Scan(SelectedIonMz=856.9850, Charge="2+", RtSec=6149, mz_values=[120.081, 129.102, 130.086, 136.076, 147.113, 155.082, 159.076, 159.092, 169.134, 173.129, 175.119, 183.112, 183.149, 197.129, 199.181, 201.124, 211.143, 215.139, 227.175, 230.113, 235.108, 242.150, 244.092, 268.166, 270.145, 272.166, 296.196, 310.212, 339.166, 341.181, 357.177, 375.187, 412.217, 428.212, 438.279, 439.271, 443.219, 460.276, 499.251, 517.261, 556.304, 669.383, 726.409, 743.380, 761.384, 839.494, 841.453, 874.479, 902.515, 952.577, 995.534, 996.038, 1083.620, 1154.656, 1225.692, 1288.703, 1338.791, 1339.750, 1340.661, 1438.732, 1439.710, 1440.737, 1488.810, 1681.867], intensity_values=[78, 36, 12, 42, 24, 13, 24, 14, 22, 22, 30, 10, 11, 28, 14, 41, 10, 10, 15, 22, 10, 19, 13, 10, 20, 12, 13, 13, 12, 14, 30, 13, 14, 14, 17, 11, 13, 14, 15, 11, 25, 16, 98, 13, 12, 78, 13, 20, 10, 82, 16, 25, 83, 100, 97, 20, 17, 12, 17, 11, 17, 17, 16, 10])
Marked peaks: y1 +R 175.119 | y3 +HM 443.219 | y4 +L 556.304 | y5 +I 669.383 | y6 +G 726.409 | y7 +I 839.494 | y8 +L 952.577 | y9 +M 1083.620 | y10 +A 1154.656 | y11 +A 1225.692 | b2 +LS 201.124 | b4 +SS 375.187 | b8 761.384 | b9 +L 874.479 | b2-H2O 183.112 | b3-H2O 270.145 | b4-H2O 357.177 | b8-H2O 743.380 | a2 173.129 | int. LI-CO 199.181 | int. LI 227.175
Best match: LSSSLAAMLIGILHMR
Confidence: very high
Formula: C75H133N21O20S2; Calculated monoisotopic mass: 1711.9477 Da; Matched intensity: 52%; Cleavages seen: 12 of 15; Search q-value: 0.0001; Source protein: Testis-expressed protein 10 (TEX10, Q9NXF1); Protein positions: 645-660; Protein's organism: Homo sapiens; Measured neutral mass: 1711.955 Da; Residues the ladder does not order: L1-S2, H14-M15

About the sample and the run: The material is from Homo sapiens. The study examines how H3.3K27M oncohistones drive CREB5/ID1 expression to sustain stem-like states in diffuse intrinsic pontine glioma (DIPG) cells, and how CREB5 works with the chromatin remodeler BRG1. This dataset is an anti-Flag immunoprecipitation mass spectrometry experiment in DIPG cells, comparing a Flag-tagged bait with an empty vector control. The sample: material: cells; extract: anti-Flag immunoprecipitation. The digestion used trypsin. Instrument: Q Exactive HF, HCD.